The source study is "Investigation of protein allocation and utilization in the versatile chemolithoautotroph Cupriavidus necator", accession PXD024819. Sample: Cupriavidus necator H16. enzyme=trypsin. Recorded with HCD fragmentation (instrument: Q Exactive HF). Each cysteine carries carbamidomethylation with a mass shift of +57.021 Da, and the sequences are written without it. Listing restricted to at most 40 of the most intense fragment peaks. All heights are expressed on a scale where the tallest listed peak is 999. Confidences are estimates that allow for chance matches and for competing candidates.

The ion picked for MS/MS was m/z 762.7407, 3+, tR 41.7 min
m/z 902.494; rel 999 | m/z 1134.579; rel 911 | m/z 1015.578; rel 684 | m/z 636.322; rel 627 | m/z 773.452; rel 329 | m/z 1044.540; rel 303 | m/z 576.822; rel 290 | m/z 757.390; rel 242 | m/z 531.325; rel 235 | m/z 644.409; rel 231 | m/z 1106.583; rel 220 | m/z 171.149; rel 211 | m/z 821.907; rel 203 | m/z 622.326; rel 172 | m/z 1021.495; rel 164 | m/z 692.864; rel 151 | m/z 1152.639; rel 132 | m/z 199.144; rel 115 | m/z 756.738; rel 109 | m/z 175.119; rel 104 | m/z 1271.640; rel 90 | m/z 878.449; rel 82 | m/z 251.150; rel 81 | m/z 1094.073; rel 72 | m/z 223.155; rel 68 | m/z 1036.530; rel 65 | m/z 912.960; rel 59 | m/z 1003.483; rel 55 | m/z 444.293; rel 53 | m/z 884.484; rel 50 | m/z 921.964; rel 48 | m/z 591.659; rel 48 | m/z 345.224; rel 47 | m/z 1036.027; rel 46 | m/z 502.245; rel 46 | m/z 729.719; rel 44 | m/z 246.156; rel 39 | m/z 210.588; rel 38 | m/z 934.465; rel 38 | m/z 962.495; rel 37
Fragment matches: 175.119 -> y1, 246.156 -> y2, 345.224 -> y3, 444.293 -> y4, 531.325 -> y5, 644.409 -> y6, 773.452 -> y7, 902.494 -> y8, 1015.578 -> y9, 1152.639 -> y10, 576.822 -> y10++, 1044.540 -> y18++, 1094.073 -> y19++, 729.719 -> y19+++, 199.144 -> b2, 934.465 -> b8, 1021.495 -> b9, 1134.579 -> b10, 1271.640 -> b11, 636.322 -> b11++, 692.864 -> b12++, 757.390 -> b13++, 821.907 -> b14++, 878.449 -> b15++, 921.964 -> b16++, 884.484 -> y8-H2O, 1036.027 -> y18-NH3++, 1003.483 -> b9-H2O, 502.245 -> b9-H2O++, 912.960 -> b16-H2O++, 962.495 -> b17-H2O++, 171.149 -> a2, 1106.583 -> a10, 756.738 -> prec-H2O+++, 223.155 -> internal-IH-CO, 251.150 -> internal-IH, 1036.530 -> y18-NH3++ isotope
Possible sequences: {"VVAEDRYTSIHIEELSVVAR": "very strong"}
Modifications: none; Molecular formula: C100H164N28O33; Monoisotopic mass: 2285.2016 Da; Taxon: Cupriavidus necator; Order taken from the database: A3-T8